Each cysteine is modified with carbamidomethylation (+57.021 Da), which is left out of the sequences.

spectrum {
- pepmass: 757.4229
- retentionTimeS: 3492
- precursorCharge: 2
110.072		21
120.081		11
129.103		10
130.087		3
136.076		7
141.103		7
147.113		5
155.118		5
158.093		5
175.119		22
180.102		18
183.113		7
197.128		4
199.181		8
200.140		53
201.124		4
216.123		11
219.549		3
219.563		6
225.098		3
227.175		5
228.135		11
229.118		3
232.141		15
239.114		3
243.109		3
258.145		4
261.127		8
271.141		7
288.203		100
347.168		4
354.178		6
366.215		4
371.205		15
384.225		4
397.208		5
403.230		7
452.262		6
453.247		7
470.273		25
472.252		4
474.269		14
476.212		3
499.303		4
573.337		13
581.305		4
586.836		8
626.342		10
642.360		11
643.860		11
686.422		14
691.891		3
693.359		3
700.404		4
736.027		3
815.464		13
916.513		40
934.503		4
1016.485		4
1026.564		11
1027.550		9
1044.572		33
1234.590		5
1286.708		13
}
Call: NIK(+114.04)QTELVADLR
Match confidence: confident
PTMs: a diglycine remnant of ubiquitin on K3; Explained intensity: 64%; Bond coverage: 11 of 11; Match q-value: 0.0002; Protein match: Small G protein signaling modulator 3 (SGSM3, Q96HU1); Location: 425-436; Neutral mass: 1512.831 Da; Order not shown by the fragments: none
Peak assignments:
- 288.203: y2
- 200.140: a2
- 916.513: y8
- 1044.572: y9
- 470.273: b3
- 175.119: y1
- 371.205: internal-K(+114.04)Q
- 474.269: y4
- 686.422: y6
- 815.464: y7
- 573.337: y5
- 1286.708: y10
- 228.135: b2
- 1026.564: y9-18
- 643.860: y10^2
- 1027.550: y9-17
- 403.230: y3
- 453.247: b3-17
- 452.262: b3-18
- 158.093: y1-17
- 201.124: internal-DL-28
- 581.305: b4-17
- 700.404: y11^2
- 472.252: internal-K(+114.04)QT
- 691.891: y11-17^2
- 229.118: internal-DL

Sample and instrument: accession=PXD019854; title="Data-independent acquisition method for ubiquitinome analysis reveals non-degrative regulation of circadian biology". Species of origin: Homo sapiens. Conditions of this sample: strain: U2OS; material: cells; treatment: MG132 (proteasome inhibitor); dose: 10 µM; time: 4 h; medium: DMEM with 10% fetal bovine serum; extract: diGly (K-ε-GG) antibody enrichment; fraction: pool P1. Enzyme: trypsin. Tandem mass spectra were obtained on Q Exactive by means of HCD fragmentation.